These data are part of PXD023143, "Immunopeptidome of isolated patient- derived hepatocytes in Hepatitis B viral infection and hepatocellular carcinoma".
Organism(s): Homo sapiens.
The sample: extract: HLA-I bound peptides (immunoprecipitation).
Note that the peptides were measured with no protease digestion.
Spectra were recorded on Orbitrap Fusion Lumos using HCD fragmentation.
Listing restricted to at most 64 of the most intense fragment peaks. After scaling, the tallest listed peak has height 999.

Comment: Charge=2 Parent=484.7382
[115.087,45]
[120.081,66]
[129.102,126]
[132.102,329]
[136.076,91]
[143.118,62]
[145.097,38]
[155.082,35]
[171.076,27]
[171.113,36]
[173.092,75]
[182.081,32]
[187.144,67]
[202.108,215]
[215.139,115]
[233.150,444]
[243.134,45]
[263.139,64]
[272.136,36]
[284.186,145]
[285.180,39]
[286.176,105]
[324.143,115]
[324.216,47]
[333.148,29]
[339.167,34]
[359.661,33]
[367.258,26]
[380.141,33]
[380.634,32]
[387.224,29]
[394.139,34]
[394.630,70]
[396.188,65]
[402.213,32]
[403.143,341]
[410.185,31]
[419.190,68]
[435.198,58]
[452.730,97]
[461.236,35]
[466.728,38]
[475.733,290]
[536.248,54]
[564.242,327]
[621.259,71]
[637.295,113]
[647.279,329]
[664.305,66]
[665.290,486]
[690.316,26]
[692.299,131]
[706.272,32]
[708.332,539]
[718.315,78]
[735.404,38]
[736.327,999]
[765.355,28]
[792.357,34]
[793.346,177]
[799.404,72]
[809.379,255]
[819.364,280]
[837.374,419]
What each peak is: 736.327 b6, 708.332 a6, 665.290 b5, 233.150 y2, 837.374 b7, 647.279 b5-H2O, 132.102 y1, 564.242 b4, 475.733 parent-H2O²⁺, 819.364 b7-H2O, 809.379 a7, 324.143 b5-H2O²⁺, 215.139 y2-H2O, 637.295 a5, 286.176 y3-H2O, 136.076 Imm-Y, 718.315 b6-H2O, 173.092 internal-TA, 419.190 b7²⁺, 435.198 b3, 536.248 a4, 145.097 internal-TA-CO, 272.136 b2, 155.082 internal-TA-H2O, 359.661 b6-H2O²⁺, 410.185 b7-H2O²⁺, 387.224 y4-H2O, 333.148 b5²⁺
Peptide call: RDYETATL (0.99)
Mods: none
Molecular formula: C41H65N11O16
Calculated mass: 967.4611 Da
Mass error: +0.8 ppm
Matched intensity: 70%
Protein match: Alpha-actinin-4 (ACTN4, O43707)
Residues: 439-446
Protein's organism: Homo sapiens
Residues whose order the peaks leave open: R1-D2